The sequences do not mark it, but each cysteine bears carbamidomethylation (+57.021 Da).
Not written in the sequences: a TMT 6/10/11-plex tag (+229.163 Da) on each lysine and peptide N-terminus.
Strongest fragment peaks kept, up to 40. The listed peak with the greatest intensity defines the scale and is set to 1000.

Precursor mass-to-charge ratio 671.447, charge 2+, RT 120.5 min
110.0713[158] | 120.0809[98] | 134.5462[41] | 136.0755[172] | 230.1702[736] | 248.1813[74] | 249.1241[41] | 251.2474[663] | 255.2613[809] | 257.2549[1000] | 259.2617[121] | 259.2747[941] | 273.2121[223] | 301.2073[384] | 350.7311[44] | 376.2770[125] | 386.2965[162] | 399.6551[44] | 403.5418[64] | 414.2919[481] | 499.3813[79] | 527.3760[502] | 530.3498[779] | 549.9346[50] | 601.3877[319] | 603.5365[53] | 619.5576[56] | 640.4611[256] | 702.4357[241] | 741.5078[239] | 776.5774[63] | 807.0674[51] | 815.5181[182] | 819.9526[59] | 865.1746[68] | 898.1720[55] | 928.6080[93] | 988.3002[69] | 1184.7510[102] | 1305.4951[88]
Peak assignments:
y1 +K 376.2770
y3 +PG 530.3498
y4 +A 601.3877
y5 +T 702.4357
y6 +I 815.5181
y7 +I 928.6080
b1 +A 301.2073
b2 +I 414.2919
b3 +I 527.3760
b4 +I 640.4611
b5 +T 741.5078
a1 273.2121
a2 386.2965
a3 499.3813
whole tag 230.1702
Proposed peptide: AIIITAPGK
Confidence: 0.99
Modified residues: only the fixed ones
Molecular formula: C57[13C]8H114N12[15N]2O15
Monoisotopic mass: 1340.8797 Da
Explained intensity: 49%
Bond coverage: 7 of 8
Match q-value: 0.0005
Source protein: Enoyl-CoA hydratase domain-containing protein 3, mitochondrial (MGAL_10B073627, A0A8B6CLL0)
Organism: Mytilus galloprovincialis
Measured neutral mass: 1340.879 Da

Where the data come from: This sample is of Mytilus galloprovincialis origin. Sample conditions: run type: fraction series; material: gills; mixed conditions: control, solvent control (acetone) and TDCPP 10 µg/L at 7 and 28 days; extract: high pH reversed-phase peptide fraction; fraction: fraction 8. The enzyme used for digestion was trypsin. Recorded on LTQ Orbitrap Elite.